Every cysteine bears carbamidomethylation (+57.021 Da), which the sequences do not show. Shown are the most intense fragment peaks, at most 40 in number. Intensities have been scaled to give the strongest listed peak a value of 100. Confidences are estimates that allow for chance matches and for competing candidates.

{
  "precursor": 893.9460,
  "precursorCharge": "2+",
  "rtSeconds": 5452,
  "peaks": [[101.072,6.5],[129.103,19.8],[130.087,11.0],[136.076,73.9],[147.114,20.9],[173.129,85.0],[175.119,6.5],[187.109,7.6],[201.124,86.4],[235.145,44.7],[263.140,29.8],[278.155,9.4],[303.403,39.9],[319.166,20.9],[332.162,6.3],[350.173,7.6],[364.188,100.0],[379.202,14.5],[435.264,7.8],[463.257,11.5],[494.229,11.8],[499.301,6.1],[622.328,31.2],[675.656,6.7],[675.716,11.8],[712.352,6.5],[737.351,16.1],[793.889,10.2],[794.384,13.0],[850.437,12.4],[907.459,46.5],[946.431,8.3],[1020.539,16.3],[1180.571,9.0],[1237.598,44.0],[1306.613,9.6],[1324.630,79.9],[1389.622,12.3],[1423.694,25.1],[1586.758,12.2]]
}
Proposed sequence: TVYVSGCLGLDKDTMK - very high, 99%
Modified residues: only the fixed ones; Monoisotopic mass: 1785.8641 Da; Error: +7.5 ppm; Bonds covered: 14 of 15; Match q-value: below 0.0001; Protein match: RutC family protein UK114 (UK114, Q9V3W0); Location: 30-45; Protein's organism: Drosophila melanogaster
Peak identities:
- y1, 147.11
- y2, 278.16
- y3, 379.20
- y4, 494.23
- y5, 622.33
- y6, 737.35
- y7, 850.44
- y8, 907.46
- y9, 1020.54
- y10, 1180.57
- y11, 1237.60
- y12, 1324.63
- y13, 1423.69
- y13^2, 712.35
- y14, 1586.76
- y14^2, 793.89
- b2, 201.12
- b3, 364.19
- b4, 463.26
- y1-H2O, 129.10
- y1-NH3, 130.09
- y12-H2O, 1306.61
- a2, 173.13
- a4, 435.26
- int. VS, 187.11
- int. VY-CO, 235.15
- int. VY, 263.14
- int. YVS-H2O, 332.16
- int. YVS, 350.17
- imm Y, 136.08
- y14^2+i, 794.38

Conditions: Material from Drosophila melanogaster was analysed. Proteolysis was carried out with trypsin. Precursors were fragmented using HCD.